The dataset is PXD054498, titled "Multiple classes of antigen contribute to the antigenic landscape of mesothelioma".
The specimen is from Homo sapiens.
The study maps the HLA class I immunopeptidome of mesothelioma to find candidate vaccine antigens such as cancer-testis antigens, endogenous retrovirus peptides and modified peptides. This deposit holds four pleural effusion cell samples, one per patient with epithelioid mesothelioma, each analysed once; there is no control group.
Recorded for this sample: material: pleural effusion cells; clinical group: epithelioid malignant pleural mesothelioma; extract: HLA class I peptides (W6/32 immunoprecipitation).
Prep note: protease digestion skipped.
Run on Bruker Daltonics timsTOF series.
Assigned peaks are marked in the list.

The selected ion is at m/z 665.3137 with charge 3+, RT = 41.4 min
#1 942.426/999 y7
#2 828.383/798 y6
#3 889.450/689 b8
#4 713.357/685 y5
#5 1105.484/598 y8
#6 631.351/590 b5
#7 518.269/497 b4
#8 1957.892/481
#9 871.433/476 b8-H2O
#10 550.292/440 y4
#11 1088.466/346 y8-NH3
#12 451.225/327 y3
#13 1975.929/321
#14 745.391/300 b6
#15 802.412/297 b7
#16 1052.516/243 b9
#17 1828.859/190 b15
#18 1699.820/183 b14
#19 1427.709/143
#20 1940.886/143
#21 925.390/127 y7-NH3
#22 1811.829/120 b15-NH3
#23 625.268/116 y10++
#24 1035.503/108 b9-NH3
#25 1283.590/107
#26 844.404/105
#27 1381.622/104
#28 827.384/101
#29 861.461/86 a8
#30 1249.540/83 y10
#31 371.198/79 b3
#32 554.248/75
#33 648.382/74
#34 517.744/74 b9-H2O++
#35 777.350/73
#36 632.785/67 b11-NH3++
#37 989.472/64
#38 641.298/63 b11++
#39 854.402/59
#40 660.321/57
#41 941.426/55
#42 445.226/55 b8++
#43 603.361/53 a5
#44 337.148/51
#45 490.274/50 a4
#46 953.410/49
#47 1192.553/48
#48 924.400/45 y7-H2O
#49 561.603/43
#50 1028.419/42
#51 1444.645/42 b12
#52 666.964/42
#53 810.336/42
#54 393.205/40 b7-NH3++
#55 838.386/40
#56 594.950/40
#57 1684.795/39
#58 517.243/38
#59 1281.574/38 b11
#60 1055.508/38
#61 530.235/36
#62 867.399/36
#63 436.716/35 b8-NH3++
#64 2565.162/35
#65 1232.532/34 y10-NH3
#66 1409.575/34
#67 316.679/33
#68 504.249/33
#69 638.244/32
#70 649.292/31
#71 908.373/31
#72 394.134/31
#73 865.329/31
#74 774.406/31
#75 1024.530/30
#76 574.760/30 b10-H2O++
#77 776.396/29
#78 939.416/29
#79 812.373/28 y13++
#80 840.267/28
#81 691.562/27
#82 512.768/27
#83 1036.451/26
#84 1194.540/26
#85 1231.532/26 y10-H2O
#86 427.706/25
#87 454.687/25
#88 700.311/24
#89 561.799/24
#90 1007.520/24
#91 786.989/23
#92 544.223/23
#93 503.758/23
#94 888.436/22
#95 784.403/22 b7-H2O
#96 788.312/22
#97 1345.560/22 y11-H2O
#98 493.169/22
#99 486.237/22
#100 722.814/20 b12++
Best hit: RDVFLNGSYNDYVREF
Match confidence: almost certain
Mods: none
Elemental formula: C90H128N24O28
Calculated mass: 1992.9330 Da
Matched intensity: 73%
Cleavages seen: 13 of 15
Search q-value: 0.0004
Source protein: YTH domain-containing protein 1 (YTHDC1, Q96MU7)
Location: 581-596
Protein's organism: Homo sapiens
Order not fixed by the main ion series: R1-V3